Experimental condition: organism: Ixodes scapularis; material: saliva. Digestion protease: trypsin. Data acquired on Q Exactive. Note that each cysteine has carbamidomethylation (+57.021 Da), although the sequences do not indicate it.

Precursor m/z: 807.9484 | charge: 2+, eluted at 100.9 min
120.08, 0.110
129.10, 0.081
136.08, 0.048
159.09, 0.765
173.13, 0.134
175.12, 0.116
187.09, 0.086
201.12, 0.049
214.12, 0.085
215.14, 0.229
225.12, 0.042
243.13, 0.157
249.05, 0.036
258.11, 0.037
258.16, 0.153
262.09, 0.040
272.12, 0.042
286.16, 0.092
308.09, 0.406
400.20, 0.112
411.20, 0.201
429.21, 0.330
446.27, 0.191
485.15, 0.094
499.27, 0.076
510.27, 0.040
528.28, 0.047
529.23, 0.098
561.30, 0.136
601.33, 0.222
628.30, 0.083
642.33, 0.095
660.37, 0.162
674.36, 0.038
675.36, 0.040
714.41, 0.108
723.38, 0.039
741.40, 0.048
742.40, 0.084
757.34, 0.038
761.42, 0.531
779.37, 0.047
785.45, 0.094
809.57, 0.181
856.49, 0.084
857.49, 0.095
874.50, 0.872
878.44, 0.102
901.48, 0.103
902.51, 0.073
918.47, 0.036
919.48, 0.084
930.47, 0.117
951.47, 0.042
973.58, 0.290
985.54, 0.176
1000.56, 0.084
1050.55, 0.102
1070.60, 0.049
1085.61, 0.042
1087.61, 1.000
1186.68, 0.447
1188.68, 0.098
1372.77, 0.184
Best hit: EIWVNVLTVDSIAR
Posterior probability: 99%
Other candidates: none
Elemental formula: C73H119N19O22
Precursor error: +2.8 ppm
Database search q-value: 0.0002
Protein: Putative cytotoxin-like protein (A0A4D5RT89)
Protein positions: 116-129
Species: Ixodes scapularis
Order taken from the database: E1-I2, S11-A13
Explained peaks:
159.09	imm(W)
173.13	int. TV-CO
175.12	y1
201.12	int. TV
214.12	int. VN
215.14	a2
225.12	b2-H2O
243.13	b2
258.16	int. WV-CO
286.16	int. WV
411.20	b3-H2O
429.21	b3
446.27	y4
499.27	int. WVNV
510.27	b4-H2O
528.28	b4
561.30	y5
642.33	b5
660.37	y6
723.38	b6-H2O
741.40	b6
761.42	y7
856.49	y8-H2O
874.50	y8
973.58	y9
1087.61	y10
1186.68	y11
1372.77	y12